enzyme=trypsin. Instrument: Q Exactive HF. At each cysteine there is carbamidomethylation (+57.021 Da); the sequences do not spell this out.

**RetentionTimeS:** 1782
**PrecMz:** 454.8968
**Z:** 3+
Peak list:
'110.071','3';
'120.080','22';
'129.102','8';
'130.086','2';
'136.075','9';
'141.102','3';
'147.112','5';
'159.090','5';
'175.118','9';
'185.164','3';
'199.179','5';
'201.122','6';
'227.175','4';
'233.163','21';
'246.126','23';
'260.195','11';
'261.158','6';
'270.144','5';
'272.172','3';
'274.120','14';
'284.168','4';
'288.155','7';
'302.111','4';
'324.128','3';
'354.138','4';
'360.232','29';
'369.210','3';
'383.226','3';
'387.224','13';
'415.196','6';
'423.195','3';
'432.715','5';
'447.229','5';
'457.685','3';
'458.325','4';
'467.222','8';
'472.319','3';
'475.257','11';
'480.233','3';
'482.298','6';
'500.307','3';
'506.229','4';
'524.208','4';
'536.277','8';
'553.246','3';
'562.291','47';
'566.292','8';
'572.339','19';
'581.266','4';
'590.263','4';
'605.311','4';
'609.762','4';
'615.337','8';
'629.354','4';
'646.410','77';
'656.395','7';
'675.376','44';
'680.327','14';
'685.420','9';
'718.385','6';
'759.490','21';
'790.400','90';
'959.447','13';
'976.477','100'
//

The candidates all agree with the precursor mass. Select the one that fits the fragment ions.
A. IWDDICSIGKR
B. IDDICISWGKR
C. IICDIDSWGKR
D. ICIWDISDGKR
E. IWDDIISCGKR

Select D (ICIWDISDGKR). Ion matches (b and y): 3 for A, 2 for B, 4 for C, 8 for D and 3 for E.

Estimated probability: 0.99
Peak labels: 159.090 Imm-W, 175.118 y1, 201.122 int IS, 246.126 a2, 274.120 b2, 302.111 int WD, 360.232 y3, 415.196 int IWD, 475.257 y4, 480.233 y8-NH3^2, 536.277 y9-H2O^2, 562.291 y5, 675.376 y6, 790.400 y7, 959.447 y8-NH3, 976.477 y8